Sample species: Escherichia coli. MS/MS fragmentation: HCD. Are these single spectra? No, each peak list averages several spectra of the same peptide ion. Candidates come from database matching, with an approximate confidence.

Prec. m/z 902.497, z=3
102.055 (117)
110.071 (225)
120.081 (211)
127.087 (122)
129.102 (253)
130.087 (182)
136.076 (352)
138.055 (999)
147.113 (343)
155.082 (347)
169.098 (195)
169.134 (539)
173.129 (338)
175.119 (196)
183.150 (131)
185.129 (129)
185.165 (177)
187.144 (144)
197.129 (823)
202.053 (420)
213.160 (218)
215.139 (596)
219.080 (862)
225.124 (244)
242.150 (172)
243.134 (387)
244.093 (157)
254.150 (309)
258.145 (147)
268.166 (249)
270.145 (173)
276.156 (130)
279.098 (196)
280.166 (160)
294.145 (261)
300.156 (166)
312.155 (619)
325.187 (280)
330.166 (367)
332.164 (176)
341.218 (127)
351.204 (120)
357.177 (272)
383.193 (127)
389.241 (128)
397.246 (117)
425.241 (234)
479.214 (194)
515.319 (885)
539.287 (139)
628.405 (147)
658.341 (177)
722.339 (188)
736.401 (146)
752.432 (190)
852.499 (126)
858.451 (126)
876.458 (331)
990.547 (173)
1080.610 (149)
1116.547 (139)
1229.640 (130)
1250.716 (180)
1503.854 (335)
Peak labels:
ion	m/z
y1	147.113
y5	515.319
y6	628.405
y8	852.499
y10	1080.610
y12	1250.716
y15	1503.854
y15++	752.432
b2	243.134
b3	330.166
y1-H2O	129.102
y1-NH3	130.087
b2-H2O	225.124
b3-H2O	312.155
b4-H2O	425.241
a1	102.055
a2	215.139
internal PGV	254.150
internal APV	268.166
internal PTA	270.145
internal DIA	300.156
internal PGVA	325.187
internal SLYD	479.214
internal PGVAVD	539.287
imm H	110.071
imm Y	136.076
Call: ELSLYDIAPVTPGVAVDLSHIPTAVK (prob. 90%)
Formula: C124H201N29O38
Calculated mass: 2704.4687 Da
Intensity explained: 44%
Protein match: Malate dehydrogenase (mdh, P61889)
Residues: 29-54